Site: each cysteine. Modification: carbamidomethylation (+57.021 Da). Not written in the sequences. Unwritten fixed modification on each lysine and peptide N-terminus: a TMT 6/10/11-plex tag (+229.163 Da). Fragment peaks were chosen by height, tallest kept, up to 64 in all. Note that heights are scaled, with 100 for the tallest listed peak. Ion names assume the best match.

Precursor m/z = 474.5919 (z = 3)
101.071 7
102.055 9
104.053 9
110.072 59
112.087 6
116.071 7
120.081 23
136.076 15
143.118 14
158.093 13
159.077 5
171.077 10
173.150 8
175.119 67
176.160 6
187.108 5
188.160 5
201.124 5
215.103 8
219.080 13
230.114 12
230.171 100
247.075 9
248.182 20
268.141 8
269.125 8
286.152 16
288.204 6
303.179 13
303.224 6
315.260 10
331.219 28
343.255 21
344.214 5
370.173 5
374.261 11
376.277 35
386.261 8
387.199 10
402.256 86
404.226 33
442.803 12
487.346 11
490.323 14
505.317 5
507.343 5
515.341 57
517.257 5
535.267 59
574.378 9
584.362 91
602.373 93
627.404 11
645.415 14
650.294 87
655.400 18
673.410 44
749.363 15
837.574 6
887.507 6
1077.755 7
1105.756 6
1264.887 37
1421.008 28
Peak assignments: 175.12 y1+ +R | 303.18 y2+ +Q | 404.23 y3+ +T | 535.27 y4+ +M | 650.29 y5+ +D | 749.36 y6+ +V | 331.22 b1+ +T | 402.26 b2+ +A | 515.34 b3+ +L | 602.37 b4+ +S | 673.41 b5+ +A | 887.51 b7+ +VD | 158.09 y1-NH3+ | 286.15 y2-NH3+ | 387.20 y3-NH3+ | 517.26 y4-H2O+ | 584.36 b4-H2O+ | 655.40 b5-H2O+ | 303.22 a1+ | 374.26 a2+ | 487.35 a3+ | 574.38 a4+ | 645.42 a5+ | 159.08 int SA | 187.11 int VD-CO | 201.12 int LS | 215.10 int VD | 219.08 int DM-CO | 230.11 int TQ | 247.08 int DM | 101.07 imm. Q | 104.05 imm. M | 112.09 imm. R-NH3 | 230.17 whole tag
Shortlist:
  TALSAVDMTQR, 0.99
Modifications: only the fixed ones
Bond coverage: 10 of 10
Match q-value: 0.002

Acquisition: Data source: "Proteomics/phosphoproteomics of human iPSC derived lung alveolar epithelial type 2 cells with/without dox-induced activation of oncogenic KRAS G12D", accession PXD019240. Derived from Homo sapiens. Experimental condition: strain: iPSC line with NKX2-1 GFP and SFTPC tdTomato reporters; material: iPSC-derived alveolar epithelial type 2 cells; genotype: doxycycline-inducible KRAS G12D in AAVS1; extract: whole proteome; tmt mix: doxycycline vs vehicle. The proteins underwent trypsin digestion. Source instrument: Q Exactive HF-X. Processing: isotope clusters collapsed and converted to charge 1; other peaks left as measured.